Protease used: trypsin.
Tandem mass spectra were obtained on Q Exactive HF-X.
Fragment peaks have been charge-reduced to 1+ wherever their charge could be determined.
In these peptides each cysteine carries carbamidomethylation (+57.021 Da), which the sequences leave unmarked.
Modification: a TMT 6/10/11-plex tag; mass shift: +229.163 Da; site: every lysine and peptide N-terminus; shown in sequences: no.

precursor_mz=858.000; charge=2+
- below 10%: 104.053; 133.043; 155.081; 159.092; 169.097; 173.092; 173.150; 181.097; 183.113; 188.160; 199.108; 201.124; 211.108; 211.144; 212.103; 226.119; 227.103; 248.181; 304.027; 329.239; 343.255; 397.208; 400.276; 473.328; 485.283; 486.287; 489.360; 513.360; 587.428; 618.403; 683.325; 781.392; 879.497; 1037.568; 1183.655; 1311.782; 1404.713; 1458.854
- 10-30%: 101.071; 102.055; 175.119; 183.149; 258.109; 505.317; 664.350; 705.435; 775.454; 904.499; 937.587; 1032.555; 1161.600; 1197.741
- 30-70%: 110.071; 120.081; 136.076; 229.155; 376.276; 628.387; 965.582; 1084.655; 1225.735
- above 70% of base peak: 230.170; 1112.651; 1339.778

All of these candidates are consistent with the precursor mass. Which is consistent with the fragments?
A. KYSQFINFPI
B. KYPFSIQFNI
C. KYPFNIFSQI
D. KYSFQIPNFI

Choose A, KYSQFINFPI.

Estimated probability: 0.98
Marked peaks:
ion	m/z
Q immonium	101.071
F immonium	120.081
Y immonium	136.076
y_2-H2O	211.144
y_2	229.155
tag ion	230.170
b_1	587.428
a_4	937.587
b_4	965.582
a_5	1084.655
b_5	1112.651
a_6	1197.741
b_6	1225.735
a_7	1311.782
b_7	1339.778